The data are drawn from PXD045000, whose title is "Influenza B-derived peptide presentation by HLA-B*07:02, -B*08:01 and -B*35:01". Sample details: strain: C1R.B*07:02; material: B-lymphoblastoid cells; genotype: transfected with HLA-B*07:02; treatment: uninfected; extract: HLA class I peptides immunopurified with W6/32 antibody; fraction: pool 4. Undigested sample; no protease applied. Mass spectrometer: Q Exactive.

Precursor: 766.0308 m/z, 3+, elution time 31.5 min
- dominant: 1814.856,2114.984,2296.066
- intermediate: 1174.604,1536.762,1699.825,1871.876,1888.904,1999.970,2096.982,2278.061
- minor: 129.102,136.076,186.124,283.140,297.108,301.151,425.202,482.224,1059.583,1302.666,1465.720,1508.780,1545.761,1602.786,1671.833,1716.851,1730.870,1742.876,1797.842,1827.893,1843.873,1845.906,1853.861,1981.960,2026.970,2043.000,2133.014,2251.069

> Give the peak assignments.
297.11: y2
425.20: y3
482.22: y4
2026.97: y17
1059.58: b10
1174.60: b11
1302.67: b12
1465.72: b13
1536.76: b14
1699.83: b15
1814.86: b16
1871.88: b17
1999.97: b18
2114.98: b19
1797.84: b16-NH3
1853.86: b17-H2O
1981.96: b18-H2O
2096.98: b19-H2O
1671.83: a15
1843.87: a17
2296.07: precursor
186.12: int(GK)
301.15: int(DGK)
136.08: immonium Y

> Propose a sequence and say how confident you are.
GPDGRLLRGHDQYAYDGKDY (99%)

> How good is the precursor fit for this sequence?
The m/z should be 766.0296 in theory, so the error is +1.6 ppm.

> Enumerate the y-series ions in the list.
y2, y3, y4 and y17.

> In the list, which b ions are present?
b10, b11, b12, b13, b14, b15, b16, b17, b18 and b19.